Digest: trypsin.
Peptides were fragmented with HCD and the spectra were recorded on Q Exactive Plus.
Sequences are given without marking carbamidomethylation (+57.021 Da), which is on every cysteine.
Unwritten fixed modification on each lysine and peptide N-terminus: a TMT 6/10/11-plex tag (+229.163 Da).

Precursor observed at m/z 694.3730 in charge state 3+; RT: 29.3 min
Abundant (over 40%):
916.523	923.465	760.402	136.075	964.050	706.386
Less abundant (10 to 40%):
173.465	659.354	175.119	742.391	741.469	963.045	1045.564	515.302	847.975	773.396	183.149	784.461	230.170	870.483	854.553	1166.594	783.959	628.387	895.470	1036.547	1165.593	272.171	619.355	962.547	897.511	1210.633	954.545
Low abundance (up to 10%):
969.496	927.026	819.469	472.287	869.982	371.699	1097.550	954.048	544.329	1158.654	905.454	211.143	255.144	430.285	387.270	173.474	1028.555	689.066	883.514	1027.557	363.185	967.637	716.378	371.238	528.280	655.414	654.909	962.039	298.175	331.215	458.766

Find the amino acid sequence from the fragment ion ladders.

The neutral mass is 2080.097 Da for the 3+ precursor at m/z 694.3730.

y ions in order from the C-terminus, measured from water plus a proton (19.018):
y1 175.119: +156.101 = R
y2 272.171: +97.052 = P
y3 371.238: +99.067 = V
y4 472.287: +101.049 = T
y5 619.355: +147.068 = F
y6 706.386: +87.031 = S
y7 819.469: +113.083 = L/I
y8 916.523: +97.054 = P
y9 1045.564: +129.041 = E
y10 1158.654: +113.090 = L/I
Interval from the last y ion to the full peptide (MH+): 922.45 = a gap of unknown composition

b series (read from the N-terminus; start 1.007, a proton):
b1 331.215: +330.208 = T with the terminal +229.16
b2 430.285: +99.070 = V
b3 544.329: +114.044 = N
b4 659.354: +115.025 = D
b5 760.402: +101.048 = T
b6 923.465: +163.063 = Y
b7 1036.547: +113.082 = L/I
b8 1165.593: +129.046 = E

Peptide matched to the spectrum: TVNDTYIEPISFTVPR, computed mass 2080.104 Da. The ladders do not distinguish L from I.

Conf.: 0.99
Matched peaks: y1 (175.119), y2 (272.171), y3 (371.238), y4 (472.287), y5 (619.355), y6 (706.386), y7 (819.469), y8 (916.523), y8++ (458.766), y9 (1045.564), y10 (1158.654), b1 (331.215), b2 (430.285), b3 (544.329), b4 (659.354), b5 (760.402), b6 (923.465), b7 (1036.547), b8 (1165.593), y2-NH3 (255.144), y9-H2O (1027.557), b5-H2O (742.391), b6-H2O (905.454), a6 (895.470), internal-PI-CO (183.149), internal-PI (211.143), internal-PIS (298.175), imm. Y (136.075), cleaved tag (230.170), y9-H2O iso1 (1028.555), b8 iso1 (1166.594)